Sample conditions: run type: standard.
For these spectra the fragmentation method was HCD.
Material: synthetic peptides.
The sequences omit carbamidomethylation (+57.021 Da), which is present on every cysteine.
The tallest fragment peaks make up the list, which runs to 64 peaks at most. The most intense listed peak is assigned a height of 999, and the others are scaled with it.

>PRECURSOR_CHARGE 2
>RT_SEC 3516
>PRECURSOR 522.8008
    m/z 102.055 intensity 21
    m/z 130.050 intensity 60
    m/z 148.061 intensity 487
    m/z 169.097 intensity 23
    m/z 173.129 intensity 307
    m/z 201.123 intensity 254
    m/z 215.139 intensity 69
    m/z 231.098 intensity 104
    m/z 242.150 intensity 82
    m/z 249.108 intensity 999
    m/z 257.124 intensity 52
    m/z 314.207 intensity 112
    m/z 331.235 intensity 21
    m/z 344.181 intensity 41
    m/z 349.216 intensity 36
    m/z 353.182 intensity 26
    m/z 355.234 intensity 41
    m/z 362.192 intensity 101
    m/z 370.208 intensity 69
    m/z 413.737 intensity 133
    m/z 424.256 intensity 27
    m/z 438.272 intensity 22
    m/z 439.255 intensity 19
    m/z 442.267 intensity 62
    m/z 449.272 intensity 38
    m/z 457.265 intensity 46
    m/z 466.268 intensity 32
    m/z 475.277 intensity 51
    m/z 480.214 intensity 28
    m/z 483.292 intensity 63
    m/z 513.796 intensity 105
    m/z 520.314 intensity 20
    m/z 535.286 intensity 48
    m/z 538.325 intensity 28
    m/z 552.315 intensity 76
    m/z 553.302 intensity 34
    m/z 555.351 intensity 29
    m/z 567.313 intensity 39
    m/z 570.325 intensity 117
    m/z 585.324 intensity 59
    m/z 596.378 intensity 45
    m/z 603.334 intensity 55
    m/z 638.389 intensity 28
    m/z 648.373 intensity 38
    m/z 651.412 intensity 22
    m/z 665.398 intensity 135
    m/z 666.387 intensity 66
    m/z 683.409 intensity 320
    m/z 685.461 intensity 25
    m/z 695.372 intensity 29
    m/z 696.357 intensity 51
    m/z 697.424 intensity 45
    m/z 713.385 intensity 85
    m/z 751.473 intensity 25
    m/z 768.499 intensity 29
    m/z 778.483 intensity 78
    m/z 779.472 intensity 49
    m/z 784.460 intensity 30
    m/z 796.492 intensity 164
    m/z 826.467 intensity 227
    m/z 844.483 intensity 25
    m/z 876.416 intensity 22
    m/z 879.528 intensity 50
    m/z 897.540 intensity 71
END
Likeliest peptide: SLLQQLLTE (confidence 99%)
Modifications: none; Formula: C46H81N11O16; Calculated monoisotopic mass: 1043.5863 Da; Bonds covered: 7 of 8; Measured neutral mass: 1043.587 Da
Peak identities: 148.06 = y1, 249.11 = y2, 362.19 = y3, 475.28 = y4, 603.33 = y5, 844.48 = y7, 201.12 = b2, 314.21 = b3, 442.27 = b4, 570.33 = b5, 683.41 = b6, 796.49 = b7, 897.54 = b8, 130.05 = y1-H2O, 231.10 = y2-H2O, 344.18 = y3-H2O, 457.27 = y4-H2O, 585.32 = y5-H2O, 713.39 = y6-H2O, 826.47 = y7-H2O, 424.26 = b4-H2O, 552.32 = b5-H2O, 553.30 = b5-NH3, 665.40 = b6-H2O, 666.39 = b6-NH3, 778.48 = b7-H2O, 779.47 = b7-NH3, 879.53 = b8-H2O, 173.13 = a2, 768.50 = a7, 513.80 = precursor-H2O++, 215.14 = internal LT, 242.15 = internal LQ, 257.12 = internal QQ, 355.23 = internal LLQ, 370.21 = internal LQQ, 483.29 = internal LLQQ, 102.06 = Imm-E